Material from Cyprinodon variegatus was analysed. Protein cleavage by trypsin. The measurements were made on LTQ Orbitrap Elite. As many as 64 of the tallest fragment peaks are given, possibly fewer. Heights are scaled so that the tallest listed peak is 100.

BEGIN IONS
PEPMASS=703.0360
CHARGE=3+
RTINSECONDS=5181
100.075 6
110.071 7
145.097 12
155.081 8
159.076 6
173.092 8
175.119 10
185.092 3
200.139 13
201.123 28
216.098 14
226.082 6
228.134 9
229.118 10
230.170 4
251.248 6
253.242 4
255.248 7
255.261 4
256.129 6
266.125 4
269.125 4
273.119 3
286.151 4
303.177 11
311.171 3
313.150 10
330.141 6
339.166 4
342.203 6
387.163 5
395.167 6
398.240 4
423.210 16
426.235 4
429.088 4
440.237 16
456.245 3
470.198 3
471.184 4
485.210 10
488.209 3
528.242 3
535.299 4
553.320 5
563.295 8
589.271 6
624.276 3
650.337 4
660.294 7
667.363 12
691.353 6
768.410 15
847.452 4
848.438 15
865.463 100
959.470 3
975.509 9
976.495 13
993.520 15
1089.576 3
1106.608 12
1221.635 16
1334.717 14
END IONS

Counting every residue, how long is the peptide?
The peptide is 19 residues long.

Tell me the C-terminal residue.
R (arginine).

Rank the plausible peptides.
ATTGSQNILDIQPTNIHQR
Probability: 99%
Other possibilities: -

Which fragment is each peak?
175.119 y(1) +R, 303.177 y(2) +Q, 440.237 y(3) +H, 553.320 y(4) +I, 667.363 y(5) +N, 768.410 y(6) +T, 865.463 y(7) +P, 993.520 y(8) +Q, 1106.608 y(9) +I, 1221.635 y(10) +D, 1334.717 y(11) +L, 173.092 b(2) +AT, 660.294 b(7), 286.151 y(2)-NH3, 423.210 y(3)-NH3, 650.337 y(5)-NH3, 847.452 y(7)-H2O, 848.438 y(7)-NH3, 975.509 y(8)-H2O, 976.495 y(8)-NH3, 1089.576 y(9)-NH3, 155.081 b(2)-H2O, 256.129 b(3)-H2O, 313.150 b(4)-H2O, 528.242 b(6)-H2O, 145.097 a(2), 159.076 internal-TG, 200.139 internal-NI-CO, 201.123 internal-LD-CO, 216.098 internal-SQ, 228.134 internal-NI, 229.118 internal-LD, 266.125 internal-HQ, 273.119 internal-GSQ, 330.141 internal-SQN, 342.203 internal-ILD, 387.163 internal-GSQN, 426.235 internal-PTNI, 456.245 internal-NILD, 563.295 internal-PTNIH, 691.353 internal-PTNIHQ, 110.071 H immonium

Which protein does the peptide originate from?
Fructose-1,6-bisphosphatase 1 (A0A3Q2C6C7), residues 319 to 337; it is shared, with other genes numbering 1.

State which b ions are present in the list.
b2 and b7.